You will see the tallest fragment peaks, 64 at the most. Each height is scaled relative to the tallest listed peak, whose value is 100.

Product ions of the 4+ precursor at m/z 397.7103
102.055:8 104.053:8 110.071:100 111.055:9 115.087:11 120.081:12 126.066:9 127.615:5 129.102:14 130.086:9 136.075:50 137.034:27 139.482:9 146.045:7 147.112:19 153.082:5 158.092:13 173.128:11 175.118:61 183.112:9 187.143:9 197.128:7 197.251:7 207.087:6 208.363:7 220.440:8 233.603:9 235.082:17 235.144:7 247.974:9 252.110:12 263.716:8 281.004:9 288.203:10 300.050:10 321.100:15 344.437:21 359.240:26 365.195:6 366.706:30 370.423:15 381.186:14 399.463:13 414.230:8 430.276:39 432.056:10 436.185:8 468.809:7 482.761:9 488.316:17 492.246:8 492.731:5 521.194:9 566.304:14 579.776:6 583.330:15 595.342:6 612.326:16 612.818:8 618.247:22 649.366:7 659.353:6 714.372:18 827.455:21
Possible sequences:
  LNHSATHLMH[Oxidation]AALR [0.50]
  LNHSATHLM[Oxidation]HAALR [0.45]
Localization is not certain.
From protein: Alanine--tRNA ligase (alaS, Q8X3W8)
Marked peaks for the first candidate:
102.055 8 ?
104.053 8 imm M
110.071 100 imm H
111.055 9 ?
115.087 11 ?
120.081 12 ?
126.066 9 ?
127.615 5 ?
129.102 14 ?
130.086 9 ?
136.075 50 ?
137.034 27 ?
139.482 9 ?
146.045 7 ?
147.112 19 ?
153.082 5 ?
158.092 13 y1-17
173.128 11 ?
175.118 61 y1
183.112 9 ?
187.143 9 ?
197.128 7 ?
197.251 7 ?
207.087 6 ?
208.363 7 ?
220.440 8 ?
233.603 9 ?
235.082 17 ?
235.144 7 ?
247.974 9 ?
252.110 12 int(NH)
263.716 8 ?
281.004 9 ?
288.203 10 y2
300.050 10 ?
321.100 15 ?
344.437 21 ?
359.240 26 y3
365.195 6 b3
366.706 30 ?
370.423 15 ?
381.186 14 b7^2+
399.463 13 ?
414.230 8 y7^2+
430.276 39 y4
432.056 10 ?
436.185 8 ?
468.809 7 ?
482.761 9 y8^2+
488.316 17 ?
492.246 8 y13^3+
492.731 5 ?
521.194 9 ?
566.304 14 y5-17
579.776 6 b10^2+
583.330 15 y5
595.342 6 ?
612.326 16 y11^2+
612.818 8 ?
618.247 22 ?
649.366 7 ?
659.353 6 ?
714.372 18 y6
827.455 21 y7

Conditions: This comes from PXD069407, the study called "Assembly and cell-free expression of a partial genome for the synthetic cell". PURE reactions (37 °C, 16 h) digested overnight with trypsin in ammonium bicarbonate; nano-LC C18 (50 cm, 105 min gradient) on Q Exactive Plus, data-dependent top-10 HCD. Experimental condition: material: cell-free expression reaction (PURE system); time: 16 h at 37 °C; extract: tryptic digest. Proteolysis was carried out with trypsin.